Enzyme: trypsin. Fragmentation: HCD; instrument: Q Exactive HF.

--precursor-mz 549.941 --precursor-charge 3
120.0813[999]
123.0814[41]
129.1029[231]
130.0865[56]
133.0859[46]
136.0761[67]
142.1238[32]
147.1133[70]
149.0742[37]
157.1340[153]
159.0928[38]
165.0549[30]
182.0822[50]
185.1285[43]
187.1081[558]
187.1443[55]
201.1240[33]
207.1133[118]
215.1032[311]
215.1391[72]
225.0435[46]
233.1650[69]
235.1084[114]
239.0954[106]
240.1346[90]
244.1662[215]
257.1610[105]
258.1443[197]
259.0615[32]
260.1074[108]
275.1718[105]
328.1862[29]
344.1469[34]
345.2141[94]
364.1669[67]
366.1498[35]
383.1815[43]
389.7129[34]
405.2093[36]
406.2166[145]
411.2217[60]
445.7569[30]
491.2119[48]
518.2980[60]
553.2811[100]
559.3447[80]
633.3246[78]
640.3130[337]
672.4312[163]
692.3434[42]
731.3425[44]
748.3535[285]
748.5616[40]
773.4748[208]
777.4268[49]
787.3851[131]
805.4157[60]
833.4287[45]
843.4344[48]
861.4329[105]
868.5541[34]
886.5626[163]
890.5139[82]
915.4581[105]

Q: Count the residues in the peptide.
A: 13 amino acid residues.

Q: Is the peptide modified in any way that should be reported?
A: No, there is none to report.

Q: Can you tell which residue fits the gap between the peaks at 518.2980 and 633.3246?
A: The spacing comes out at 115.0266. That corresponds to aspartate (D), residue mass 115.0269.

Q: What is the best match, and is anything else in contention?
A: KEFLDDLFSFMQK
Estimated probability: 0.99
Alternatives: n/a

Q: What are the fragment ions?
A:
immonium F 120.08
y1-H2O 129.10
y1-NH3 130.09
y1 147.11
b2-H2O 240.13
y2-H2O 257.16
b2 258.14
y2 275.17
int LDD 344.15
int SFM 366.15
b3 405.21
y3 406.22
int FLDD 491.21
b4 518.30
y4 553.28
b5 633.32
y5 640.31
b6 748.35
y6 787.39
b7-H2O 843.43
b7 861.43

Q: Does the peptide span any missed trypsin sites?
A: 1 left uncut: after K1.